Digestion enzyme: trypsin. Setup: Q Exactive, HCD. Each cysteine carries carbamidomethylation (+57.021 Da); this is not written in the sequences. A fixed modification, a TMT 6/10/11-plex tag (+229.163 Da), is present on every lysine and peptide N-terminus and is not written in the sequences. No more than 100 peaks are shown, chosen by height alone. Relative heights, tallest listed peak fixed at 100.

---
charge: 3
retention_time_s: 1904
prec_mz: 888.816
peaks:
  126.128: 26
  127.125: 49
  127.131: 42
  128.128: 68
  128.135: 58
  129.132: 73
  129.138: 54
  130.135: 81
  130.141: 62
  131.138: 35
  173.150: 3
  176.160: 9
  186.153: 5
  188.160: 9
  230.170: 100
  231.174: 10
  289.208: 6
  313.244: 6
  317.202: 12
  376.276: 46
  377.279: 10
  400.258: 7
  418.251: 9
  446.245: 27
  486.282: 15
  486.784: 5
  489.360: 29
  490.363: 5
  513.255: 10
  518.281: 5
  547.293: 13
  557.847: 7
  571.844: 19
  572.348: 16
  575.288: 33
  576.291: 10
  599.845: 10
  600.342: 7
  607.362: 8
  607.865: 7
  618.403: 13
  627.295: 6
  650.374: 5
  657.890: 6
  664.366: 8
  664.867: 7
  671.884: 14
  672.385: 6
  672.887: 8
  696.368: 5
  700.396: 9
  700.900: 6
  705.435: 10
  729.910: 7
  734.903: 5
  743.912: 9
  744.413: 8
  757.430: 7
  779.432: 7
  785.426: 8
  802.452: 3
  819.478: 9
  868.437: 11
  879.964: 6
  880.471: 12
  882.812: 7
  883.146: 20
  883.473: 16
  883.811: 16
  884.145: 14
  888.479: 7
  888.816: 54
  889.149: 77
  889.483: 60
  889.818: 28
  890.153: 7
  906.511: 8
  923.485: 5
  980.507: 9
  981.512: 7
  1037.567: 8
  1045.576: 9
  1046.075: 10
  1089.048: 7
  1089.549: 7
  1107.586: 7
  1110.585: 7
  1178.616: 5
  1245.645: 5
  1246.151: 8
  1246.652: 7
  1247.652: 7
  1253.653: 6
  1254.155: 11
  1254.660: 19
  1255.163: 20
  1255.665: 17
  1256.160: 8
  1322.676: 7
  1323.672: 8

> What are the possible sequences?
* SEEPLKAEGSASNSNSELK (99%)

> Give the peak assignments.
  126.128 reporter ion
  127.125 reporter ion
  127.131 reporter ion
  128.128 reporter ion
  128.135 reporter ion
  129.132 reporter ion
  129.138 reporter ion
  130.135 reporter ion
  130.141 reporter ion
  131.138 reporter ion
  230.170 tag ion
  231.174 tag ion iso1
  289.208 a1
  317.202 b1
  376.276 y1
  377.279 y1 iso1
  418.251 a2
  446.245 b2
  489.360 y2
  490.363 y2 iso1
  547.293 a3
  571.844 b6++
  572.348 b6++ iso1
  575.288 b3
  576.291 b3 iso1
  607.362 b7++
  607.865 b7++ iso1
  618.403 y3
  671.884 b8++
  672.385 b8++ iso1
  672.887 b8++ iso2
  700.396 b9++
  700.900 b9++ iso1
  705.435 y4
  734.903 b10-H2O++
  743.912 b10++
  744.413 b10++ iso1
  757.430 a5
  779.432 b11++
  785.426 b5
  802.452 y5-NH3
  819.478 y5
  879.964 b13++
  880.471 b13++ iso1
  882.812 precursor-H2O+++
  883.146 precursor-NH3+++
  883.473 precursor-NH3+++ iso1
  883.811 precursor-NH3+++ iso2
  884.145 precursor-NH3+++ iso3
  888.816 precursor+++
  889.149 precursor+++ iso1
  889.483 precursor+++ iso2
  889.818 precursor+++ iso3
  906.511 y6
  923.485 b14++
  980.507 b15++
  1045.576 y16++
  1046.075 y16++ iso1
  1107.586 y8
  1178.616 y9
  1247.652 y10-H2O
  1322.676 y11
  1323.672 y11 iso1

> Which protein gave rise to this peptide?
Lysine-specific demethylase 3B (Kdm3b, Q6ZPY7), residues 1189 to 1207.

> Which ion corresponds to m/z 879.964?
m/z 879.964 = b13++; the first 13 residues (SEEPLKAEGSASN), charge 2+.